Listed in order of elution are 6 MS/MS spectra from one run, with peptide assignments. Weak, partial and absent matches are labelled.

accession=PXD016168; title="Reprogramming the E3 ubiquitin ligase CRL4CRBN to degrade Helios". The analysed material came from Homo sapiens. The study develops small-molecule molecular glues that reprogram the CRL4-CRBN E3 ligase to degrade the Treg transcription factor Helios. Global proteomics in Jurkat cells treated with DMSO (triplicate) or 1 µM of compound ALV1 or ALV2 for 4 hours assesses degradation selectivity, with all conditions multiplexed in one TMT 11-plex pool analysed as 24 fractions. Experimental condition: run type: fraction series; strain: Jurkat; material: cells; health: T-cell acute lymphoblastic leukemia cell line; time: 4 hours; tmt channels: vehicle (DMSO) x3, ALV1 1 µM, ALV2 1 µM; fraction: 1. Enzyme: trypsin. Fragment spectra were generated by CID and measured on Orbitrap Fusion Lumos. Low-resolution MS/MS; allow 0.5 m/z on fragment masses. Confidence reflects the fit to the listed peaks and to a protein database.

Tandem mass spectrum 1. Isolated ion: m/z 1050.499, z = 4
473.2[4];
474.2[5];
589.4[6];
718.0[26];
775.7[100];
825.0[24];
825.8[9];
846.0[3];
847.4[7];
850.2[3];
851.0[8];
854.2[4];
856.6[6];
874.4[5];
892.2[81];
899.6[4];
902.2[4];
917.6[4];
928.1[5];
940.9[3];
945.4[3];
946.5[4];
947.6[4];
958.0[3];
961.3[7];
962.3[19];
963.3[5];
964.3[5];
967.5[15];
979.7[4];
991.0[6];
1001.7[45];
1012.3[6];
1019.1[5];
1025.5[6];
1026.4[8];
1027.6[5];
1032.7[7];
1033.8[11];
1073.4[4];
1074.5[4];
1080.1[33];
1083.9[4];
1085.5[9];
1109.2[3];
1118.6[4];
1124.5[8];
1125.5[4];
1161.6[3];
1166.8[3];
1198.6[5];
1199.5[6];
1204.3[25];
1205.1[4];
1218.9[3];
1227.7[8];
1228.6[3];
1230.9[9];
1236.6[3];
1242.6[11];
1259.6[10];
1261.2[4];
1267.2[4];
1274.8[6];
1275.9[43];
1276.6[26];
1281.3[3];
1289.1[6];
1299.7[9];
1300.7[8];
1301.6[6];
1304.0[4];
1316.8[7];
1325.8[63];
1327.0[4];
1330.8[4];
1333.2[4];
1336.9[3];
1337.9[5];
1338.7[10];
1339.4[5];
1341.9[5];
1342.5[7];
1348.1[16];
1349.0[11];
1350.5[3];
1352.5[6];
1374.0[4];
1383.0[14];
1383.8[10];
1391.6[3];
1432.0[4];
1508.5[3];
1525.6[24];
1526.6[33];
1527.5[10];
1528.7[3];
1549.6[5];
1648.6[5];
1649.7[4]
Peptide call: [+229.1629]-EDDEEDK[+229.1629]DDVPGPSTGGSLRDPEPEQAGPSSGVTNR with an M+1 precursor
Match probability: 0.85
Labelled peaks:
474.2 → b2
718.0 → b8^2 or b4
775.7 → b9^2
825.0 → b10^2
847.4 → b5
851.0 → y26^3
874.4 → y9
892.2 → b21^3
945.4 → y10
962.3 → b6
963.3 → b6 isotope
1073.4 → y11
1085.5 → b26^3
1275.9 → y26^2
1299.7 → y13
1300.7 → y13 isotope
1383.0 → y28^2
1525.6 → y15
1549.6 → b9
1648.6 → b10
1649.7 → b10 isotope

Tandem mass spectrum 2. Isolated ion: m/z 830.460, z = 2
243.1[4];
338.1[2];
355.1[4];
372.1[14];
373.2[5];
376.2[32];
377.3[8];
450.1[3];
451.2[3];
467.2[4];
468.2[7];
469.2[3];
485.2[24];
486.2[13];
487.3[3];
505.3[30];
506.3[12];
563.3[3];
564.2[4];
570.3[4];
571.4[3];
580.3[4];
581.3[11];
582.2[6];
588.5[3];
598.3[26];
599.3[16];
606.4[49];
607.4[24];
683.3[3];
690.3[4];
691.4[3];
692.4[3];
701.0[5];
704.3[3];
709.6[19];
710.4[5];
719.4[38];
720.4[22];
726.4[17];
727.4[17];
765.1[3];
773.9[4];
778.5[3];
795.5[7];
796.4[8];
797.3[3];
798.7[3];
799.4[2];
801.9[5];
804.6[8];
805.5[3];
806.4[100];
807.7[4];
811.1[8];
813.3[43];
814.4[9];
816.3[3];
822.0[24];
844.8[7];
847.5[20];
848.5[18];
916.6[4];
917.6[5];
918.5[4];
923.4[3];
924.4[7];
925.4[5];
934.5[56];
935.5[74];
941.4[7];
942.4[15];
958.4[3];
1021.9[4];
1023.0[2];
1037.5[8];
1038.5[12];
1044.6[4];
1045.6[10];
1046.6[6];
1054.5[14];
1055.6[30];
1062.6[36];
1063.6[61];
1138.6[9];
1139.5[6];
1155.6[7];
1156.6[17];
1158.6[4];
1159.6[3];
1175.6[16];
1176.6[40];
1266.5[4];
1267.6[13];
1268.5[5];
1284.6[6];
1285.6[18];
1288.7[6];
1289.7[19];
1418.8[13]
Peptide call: NQELLQSQLTEK[+229.1629]
Match probability: 0.99
Labelled peaks:
243.1 → b2
355.1 → b3-NH3
372.1 → b3
373.2 → b3 isotope
376.2 → y1
377.3 → y1 isotope
467.2 → b4-H2O
468.2 → b4-NH3
469.2 → b4-NH3 isotope
485.2 → b4
505.3 → y2
506.3 → y2 isotope
570.3 → a5
580.3 → b5-H2O
581.3 → b5-NH3
598.3 → b5
606.4 → y3
607.4 → y3 isotope
709.6 → y10^2
719.4 → y4
720.4 → y4 isotope
726.4 → b6
795.5 → b7-H2O
796.4 → b7-NH3
797.3 → b7-NH3 isotope
813.3 → b7
814.4 → b7 isotope
847.5 → y5
916.6 → y6-H2O
917.6 → y6-NH3
918.5 → y6-NH3 isotope
923.4 → b8-H2O
924.4 → b8-NH3
925.4 → b8-NH3 isotope
934.5 → y6
941.4 → b8
1037.5 → b9-NH3
1044.6 → y7-H2O
1045.6 → y7-NH3
1046.6 → y7-NH3 isotope
1054.5 → b9
1062.6 → y7
1138.6 → b10-NH3
1139.5 → b10-NH3 isotope
1155.6 → b10
1158.6 → y8-NH3
1159.6 → y8-NH3 isotope
1175.6 → y8
1267.6 → b11-NH3
1268.5 → b11-NH3 isotope
1284.6 → b11
1288.7 → y9

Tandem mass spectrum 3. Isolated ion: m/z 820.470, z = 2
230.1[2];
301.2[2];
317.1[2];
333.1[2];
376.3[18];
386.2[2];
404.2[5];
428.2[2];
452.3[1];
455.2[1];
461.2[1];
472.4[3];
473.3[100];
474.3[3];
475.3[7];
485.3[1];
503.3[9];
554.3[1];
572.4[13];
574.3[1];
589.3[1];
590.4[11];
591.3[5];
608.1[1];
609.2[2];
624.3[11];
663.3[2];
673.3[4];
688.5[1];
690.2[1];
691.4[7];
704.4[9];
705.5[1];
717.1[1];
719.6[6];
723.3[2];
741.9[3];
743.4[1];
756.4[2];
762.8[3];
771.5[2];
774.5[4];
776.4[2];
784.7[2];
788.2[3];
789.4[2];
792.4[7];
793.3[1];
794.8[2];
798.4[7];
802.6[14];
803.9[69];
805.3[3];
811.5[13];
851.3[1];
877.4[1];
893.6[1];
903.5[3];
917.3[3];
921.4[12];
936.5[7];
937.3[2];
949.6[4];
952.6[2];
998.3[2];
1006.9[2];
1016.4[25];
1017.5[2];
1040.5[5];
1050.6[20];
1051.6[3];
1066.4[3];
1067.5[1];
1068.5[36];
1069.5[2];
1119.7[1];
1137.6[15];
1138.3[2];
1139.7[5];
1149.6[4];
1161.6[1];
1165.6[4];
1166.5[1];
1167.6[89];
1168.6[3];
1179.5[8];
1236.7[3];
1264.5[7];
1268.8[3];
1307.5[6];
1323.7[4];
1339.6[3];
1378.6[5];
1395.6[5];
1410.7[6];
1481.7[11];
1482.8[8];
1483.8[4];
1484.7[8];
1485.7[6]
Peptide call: [+229.1629]-SSVSTETFVPK[+229.1629]
Match probability: 0.95
Labelled peaks:
376.3 → y1 or a2
386.2 → b2-H2O
404.2 → b2
473.3 → y2
474.3 → y2 isotope
503.3 → b3
572.4 → y3
590.4 → b4
591.3 → b4 isotope
673.3 → b5-H2O
691.4 → b5
719.6 → y4
792.4 → a6
811.5 → parent-H2O^2
903.5 → b7-H2O
921.4 → b7
949.6 → y6
1040.5 → a8
1050.6 → y7
1051.6 → y7 isotope
1068.5 → b8
1069.5 → b8 isotope
1137.6 → y8
1139.7 → a9
1149.6 → b9-H2O
1167.6 → b9
1168.6 → b9 isotope
1264.5 → b10
1323.7 → y10

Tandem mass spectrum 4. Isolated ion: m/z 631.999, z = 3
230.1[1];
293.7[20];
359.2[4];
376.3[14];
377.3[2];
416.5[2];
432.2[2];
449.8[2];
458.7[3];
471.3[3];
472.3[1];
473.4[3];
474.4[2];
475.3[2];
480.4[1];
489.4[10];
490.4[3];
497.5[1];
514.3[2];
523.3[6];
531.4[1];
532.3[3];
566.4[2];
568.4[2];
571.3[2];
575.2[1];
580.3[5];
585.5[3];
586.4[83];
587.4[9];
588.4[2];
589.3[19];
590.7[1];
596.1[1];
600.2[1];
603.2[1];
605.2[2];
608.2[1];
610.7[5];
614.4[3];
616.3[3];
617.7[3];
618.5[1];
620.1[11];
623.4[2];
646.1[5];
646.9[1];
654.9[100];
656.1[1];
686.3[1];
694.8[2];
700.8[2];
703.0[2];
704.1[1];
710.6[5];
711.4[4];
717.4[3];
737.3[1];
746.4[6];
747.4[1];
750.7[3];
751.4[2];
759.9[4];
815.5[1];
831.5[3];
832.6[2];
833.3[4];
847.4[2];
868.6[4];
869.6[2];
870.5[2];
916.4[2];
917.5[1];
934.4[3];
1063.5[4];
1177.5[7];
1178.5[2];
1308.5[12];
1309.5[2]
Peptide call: [+229.1629]-AGLN[+0.9840]C[+57.0215]STENMPIK[+229.1629]
Match probability: 0.80
Labelled peaks:
293.7 → y3^2 or b4^2
376.3 → y1
377.3 → y1 isotope
458.7 → b7-H2O^2
489.4 → y2
490.4 → y2 isotope
532.3 → b8^2
580.3 → b9-H2O^2
586.4 → y3
587.4 → y3 isotope
589.3 → b9^2
654.9 → y9^2 or b10^2
717.4 → y4
746.4 → b5
747.4 → b5 isotope
831.5 → y5
832.6 → y5 isotope
833.3 → b6
916.4 → b7-H2O
917.5 → b7-H2O isotope
934.4 → b7
1063.5 → b8
1177.5 → b9
1178.5 → b9 isotope
1308.5 → b10
1309.5 → b10 isotope

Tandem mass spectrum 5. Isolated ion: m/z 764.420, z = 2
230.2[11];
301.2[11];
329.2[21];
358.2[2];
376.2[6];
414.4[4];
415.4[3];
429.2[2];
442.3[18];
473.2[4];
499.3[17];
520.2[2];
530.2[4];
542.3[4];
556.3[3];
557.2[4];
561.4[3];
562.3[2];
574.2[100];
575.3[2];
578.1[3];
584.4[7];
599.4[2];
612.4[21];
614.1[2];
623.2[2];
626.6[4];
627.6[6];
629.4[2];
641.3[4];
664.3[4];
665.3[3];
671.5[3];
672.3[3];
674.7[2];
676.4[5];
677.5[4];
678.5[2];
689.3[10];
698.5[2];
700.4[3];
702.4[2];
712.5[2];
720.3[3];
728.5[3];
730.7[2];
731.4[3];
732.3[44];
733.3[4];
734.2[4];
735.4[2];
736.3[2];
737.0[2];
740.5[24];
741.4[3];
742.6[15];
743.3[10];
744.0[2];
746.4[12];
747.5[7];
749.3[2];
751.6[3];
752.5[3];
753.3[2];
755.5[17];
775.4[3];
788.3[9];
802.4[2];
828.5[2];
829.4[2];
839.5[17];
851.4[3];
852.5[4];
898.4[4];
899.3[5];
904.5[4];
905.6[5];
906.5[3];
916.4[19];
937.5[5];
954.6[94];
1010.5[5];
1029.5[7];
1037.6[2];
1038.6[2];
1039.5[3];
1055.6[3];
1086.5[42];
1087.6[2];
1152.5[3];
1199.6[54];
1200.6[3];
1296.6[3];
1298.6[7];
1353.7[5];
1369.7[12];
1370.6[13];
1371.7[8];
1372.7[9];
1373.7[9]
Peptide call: [+229.1629]-VLGIQVDTD[-18.0106]GSGR
Match probability: 0.60
Other contenders: [+229.1629]-VLGIQVDTDGS[-18.0106]GR, 0.25
Labelled peaks for the leading candidate:
301.2 → a1
329.2 → b1
376.2 → y4
414.4 → a2
442.3 → b2
473.2 → y5
499.3 → b3
556.3 → y6-H2O
574.2 → y6
575.3 → y6 isotope
584.4 → a4
612.4 → b4
672.3 → y7-NH3
689.3 → y7
712.5 → a5
740.5 → b5
741.4 → b5 isotope
755.5 → parent-H2O^2
788.3 → y8
839.5 → b6
898.4 → y9-H2O
916.4 → y9
937.5 → b7-NH3
954.6 → b7
1029.5 → y10
1037.6 → b8-H2O
1055.6 → b8
1086.5 → y11
1087.6 → y11 isotope
1199.6 → y12
1200.6 → y12 isotope
1296.6 → b11
1353.7 → b12

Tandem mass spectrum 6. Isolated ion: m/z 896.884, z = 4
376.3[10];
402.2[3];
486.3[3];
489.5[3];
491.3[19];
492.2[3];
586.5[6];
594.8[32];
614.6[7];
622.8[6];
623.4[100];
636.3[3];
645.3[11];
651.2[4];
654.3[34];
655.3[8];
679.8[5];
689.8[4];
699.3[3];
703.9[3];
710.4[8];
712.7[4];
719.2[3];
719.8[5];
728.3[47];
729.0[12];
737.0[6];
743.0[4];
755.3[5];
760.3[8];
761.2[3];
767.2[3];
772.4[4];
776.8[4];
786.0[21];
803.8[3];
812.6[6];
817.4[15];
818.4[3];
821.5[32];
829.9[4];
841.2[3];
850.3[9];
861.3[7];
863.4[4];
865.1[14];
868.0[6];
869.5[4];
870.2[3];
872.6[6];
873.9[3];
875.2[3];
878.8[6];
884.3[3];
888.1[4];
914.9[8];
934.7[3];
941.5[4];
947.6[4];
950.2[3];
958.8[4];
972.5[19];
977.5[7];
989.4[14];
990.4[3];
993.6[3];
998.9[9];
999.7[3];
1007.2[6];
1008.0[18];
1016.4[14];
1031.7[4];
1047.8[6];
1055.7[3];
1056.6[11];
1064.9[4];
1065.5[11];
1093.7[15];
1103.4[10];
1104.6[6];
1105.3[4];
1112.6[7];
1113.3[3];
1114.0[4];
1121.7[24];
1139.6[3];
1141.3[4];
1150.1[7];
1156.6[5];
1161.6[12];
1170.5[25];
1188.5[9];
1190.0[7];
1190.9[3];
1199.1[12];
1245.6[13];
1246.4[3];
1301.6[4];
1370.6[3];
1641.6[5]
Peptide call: [+229.1629]-GDSGVDTQNS[+79.9663]EGNADEEDPLGPNC[+57.0215]YYDK[+229.1629]
Match probability: 0.95
Labelled peaks:
376.3 → y1
402.2 → b2
491.3 → y2
492.2 → y2 isotope
594.8 → y7^2
623.4 → y8^2
636.3 → y3-H2O
645.3 → b5
654.3 → y3
655.3 → y3 isotope
728.3 → y10^2
760.3 → b6
761.2 → b6 isotope
772.4 → b14-H3PO4^2
786.0 → y11^2 or b13^2
817.4 → y4
818.4 → y4 isotope
821.5 → b14^2
829.9 → b15-H3PO4^2
850.3 → y12^2
861.3 → b7
878.8 → b15^2
914.9 → y13^2
958.8 → b17-H3PO4^2
972.5 → y14^2
977.5 → y5
989.4 → b8
990.4 → b8 isotope
998.9 → b17-H2O^2 or y15-H2O^2
1008.0 → y15^2 or b17^2
1016.4 → b18-H3PO4^2
1056.6 → b18-H2O^2 or y16-NH3^2
1093.7 → y17^2
1103.4 → b9
1104.6 → b9 isotope
1114.0 → b19^2
1121.7 → b20-H3PO4^2
1161.6 → b20-H2O^2
1170.5 → b20^2 or y7-H2O
1188.5 → y7
1199.1 → b21^2
1245.6 → y8
1246.4 → y8 isotope
1301.6 → b11-H3PO4
1641.6 → b14